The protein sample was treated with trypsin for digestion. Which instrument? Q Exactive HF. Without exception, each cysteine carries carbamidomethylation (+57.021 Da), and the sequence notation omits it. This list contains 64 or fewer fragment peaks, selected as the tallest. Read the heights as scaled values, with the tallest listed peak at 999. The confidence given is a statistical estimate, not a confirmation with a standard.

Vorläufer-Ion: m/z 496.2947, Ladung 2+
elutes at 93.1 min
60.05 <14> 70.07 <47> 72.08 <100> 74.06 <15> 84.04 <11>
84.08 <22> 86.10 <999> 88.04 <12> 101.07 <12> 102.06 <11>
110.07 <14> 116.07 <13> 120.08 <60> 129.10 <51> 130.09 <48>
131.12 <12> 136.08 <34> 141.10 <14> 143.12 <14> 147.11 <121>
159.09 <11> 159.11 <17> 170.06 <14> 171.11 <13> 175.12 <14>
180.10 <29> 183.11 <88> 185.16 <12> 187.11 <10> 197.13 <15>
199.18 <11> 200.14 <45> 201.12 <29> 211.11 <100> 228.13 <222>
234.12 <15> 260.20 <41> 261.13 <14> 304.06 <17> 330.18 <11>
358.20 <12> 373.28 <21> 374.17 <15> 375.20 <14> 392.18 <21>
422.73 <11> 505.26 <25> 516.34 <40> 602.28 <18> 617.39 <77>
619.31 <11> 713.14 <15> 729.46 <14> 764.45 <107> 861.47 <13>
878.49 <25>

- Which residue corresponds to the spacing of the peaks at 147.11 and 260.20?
  For a gap of 113.09, the match is leucine or isoleucine (L/I), with residue mass 113.08.

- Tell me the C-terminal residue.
  Lysine, written K.

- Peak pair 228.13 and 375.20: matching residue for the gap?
  Delta = 147.07; match: phenylalanine (F) (residue mass 147.07).

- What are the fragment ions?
  147.11,y1 +K
260.20,y2 +I
373.28,y3 +L
516.34,y4 +E(+14.02)
617.39,y5 +T
764.45,y6 +F
878.49,y7 +N
228.13,b2 +LN
375.20,b3 +F
619.31,b5 +TE(+14.02)
129.10,y1-H2O
130.09,y1-NH3
861.47,y7-NH3
211.11,b2-NH3
602.28,b5-NH3
200.14,a2
358.20,int TE(+14.02)L
374.17,int FTE(+14.02)-H2O
392.18,int FTE(+14.02)
505.26,int FTE(+14.02)L
74.06,imm T
84.08,imm K-NH3
86.10,imm L/I
120.08,imm F

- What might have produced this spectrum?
  LNFTE(+14.02)LIK, probable

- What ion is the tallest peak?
  That peak, m/z 86.10, is imm L/I: the immonium ion of leucine or isoleucine.

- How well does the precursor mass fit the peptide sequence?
  The m/z should be 496.2948 in theory, so the error is -0.1 ppm.

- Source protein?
  glutamine--fructose-6-phosphate transaminase (isomerizing) (CNAG_01164, J9VNJ0), residues 174 to 181.